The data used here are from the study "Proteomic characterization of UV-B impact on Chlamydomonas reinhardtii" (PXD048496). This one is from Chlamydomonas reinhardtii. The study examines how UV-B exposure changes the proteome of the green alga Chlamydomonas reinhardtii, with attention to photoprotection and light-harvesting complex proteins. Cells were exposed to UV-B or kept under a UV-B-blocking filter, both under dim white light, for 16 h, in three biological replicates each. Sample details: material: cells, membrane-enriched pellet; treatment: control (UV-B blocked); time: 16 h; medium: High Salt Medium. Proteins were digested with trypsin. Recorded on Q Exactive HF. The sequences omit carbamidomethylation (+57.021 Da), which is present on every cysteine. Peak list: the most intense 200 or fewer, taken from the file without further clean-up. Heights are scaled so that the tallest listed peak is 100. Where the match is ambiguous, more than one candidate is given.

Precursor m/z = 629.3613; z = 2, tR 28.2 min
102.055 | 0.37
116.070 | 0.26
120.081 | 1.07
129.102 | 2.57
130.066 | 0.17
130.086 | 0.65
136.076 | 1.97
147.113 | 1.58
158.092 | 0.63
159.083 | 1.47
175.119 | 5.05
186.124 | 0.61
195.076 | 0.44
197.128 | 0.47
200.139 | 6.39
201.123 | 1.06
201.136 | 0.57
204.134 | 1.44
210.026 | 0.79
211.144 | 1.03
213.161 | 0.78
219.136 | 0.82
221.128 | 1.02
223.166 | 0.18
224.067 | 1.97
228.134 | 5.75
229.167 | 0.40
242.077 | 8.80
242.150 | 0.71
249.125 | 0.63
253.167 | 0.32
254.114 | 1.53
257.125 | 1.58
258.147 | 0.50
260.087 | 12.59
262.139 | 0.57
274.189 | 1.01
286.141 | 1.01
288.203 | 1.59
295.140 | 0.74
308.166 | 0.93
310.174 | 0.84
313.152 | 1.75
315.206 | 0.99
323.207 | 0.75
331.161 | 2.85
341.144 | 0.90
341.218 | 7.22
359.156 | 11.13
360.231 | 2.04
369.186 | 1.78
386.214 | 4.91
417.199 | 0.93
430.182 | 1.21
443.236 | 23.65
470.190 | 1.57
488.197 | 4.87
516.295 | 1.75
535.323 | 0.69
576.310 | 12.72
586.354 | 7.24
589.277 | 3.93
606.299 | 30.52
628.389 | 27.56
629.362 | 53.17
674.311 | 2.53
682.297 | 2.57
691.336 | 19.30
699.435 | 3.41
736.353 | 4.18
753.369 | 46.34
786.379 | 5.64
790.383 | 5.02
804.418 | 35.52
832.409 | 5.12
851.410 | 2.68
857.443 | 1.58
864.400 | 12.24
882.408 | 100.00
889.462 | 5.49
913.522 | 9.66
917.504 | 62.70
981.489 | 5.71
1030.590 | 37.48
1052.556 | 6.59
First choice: NLLLLDSEGKR, 0.99
Mods: none
Elemental formula: C54H96N16O18
Explained intensity: 39%
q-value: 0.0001
Organism: Chlamydomonas reinhardtii
Measured neutral mass: 1256.708 Da
Order taken from the database: N1-L2, S7-E8, G9-K10
Assignments: 917.504 is y8; 629.362 is prec^2; 1030.590 is y9; 804.418 is y7; 691.336 is y6; 576.310 is y5; 341.218 is b3; 200.139 is a2; 228.134 is b2; 175.119 is y1; 674.311 is y6-NH3; 360.231 is y3; 323.207 is b3-H2O; 158.092 is y1-NH3; 102.055 is immonium E